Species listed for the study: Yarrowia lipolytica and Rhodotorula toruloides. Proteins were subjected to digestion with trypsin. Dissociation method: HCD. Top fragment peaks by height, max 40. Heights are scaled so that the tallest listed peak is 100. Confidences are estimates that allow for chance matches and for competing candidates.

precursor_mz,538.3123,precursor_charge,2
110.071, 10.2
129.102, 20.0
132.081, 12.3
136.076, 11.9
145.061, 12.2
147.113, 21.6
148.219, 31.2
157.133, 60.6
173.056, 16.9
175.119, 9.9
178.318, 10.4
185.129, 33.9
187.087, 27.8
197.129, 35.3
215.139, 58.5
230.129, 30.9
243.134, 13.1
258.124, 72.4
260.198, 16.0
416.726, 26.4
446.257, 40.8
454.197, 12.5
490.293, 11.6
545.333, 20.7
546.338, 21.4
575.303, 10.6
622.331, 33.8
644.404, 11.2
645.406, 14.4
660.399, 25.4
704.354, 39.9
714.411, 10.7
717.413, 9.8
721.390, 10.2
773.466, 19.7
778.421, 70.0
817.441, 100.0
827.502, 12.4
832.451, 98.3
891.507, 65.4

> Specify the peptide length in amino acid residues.
11 amino acid residues.

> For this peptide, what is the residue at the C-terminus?
K (lysine).

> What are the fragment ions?
147.113  y1
622.331  y6
721.390  y7
778.421  y8
891.507  y9
446.257  y9²⁺
185.129  b2
129.102  y1-H2O
827.502  y9-CH4SO
157.133  a2

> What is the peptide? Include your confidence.
- AILGVSM(ox)AVAK (confidence 99%)

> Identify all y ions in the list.
y1, y6, y7, y8 and y9.